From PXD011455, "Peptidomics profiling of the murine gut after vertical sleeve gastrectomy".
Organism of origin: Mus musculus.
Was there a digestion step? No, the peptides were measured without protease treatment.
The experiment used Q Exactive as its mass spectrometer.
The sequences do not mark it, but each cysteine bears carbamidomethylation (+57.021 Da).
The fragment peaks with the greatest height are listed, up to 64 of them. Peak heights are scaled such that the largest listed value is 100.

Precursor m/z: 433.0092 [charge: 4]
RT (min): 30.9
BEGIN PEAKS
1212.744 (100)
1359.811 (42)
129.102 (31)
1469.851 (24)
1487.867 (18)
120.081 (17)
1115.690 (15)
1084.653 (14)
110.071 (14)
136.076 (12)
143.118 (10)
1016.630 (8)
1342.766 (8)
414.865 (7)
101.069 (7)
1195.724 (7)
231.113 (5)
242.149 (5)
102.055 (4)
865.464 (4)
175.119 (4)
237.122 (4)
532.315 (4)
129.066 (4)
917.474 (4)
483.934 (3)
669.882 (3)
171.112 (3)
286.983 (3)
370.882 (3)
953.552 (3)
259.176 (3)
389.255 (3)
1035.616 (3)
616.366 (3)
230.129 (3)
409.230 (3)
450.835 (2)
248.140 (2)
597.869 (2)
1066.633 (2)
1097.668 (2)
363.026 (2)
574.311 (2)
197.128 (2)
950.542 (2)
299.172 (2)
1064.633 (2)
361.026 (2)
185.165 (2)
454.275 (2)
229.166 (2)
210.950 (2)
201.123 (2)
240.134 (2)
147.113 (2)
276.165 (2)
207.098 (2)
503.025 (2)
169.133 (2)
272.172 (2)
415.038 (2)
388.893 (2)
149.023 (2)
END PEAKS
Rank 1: AGLQFPVGRIHRHLK (prob. 0.99)
Calculated mass: 1728.0060 Da
Precursor error: +1.0 ppm
Explained intensity: 63%
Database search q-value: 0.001
Neutral mass: 1728.008 Da
Stretches of unproven order: A1-G2, G8-L14
Ion assignments: 101.069: a2, 110.071: H immonium, 120.081: F immonium, 129.066: b2, 129.102: y1-18, 143.118: internal GL-28, 147.113: y1, 169.133: internal PV-28, 171.112: internal GL, 197.128: internal PV, 242.149: b3, 299.172: internal GLQ, 1016.630: y8, 1115.690: y9, 1195.724: y10-17, 1212.744: y10, 1359.811: y11, 1487.867: y12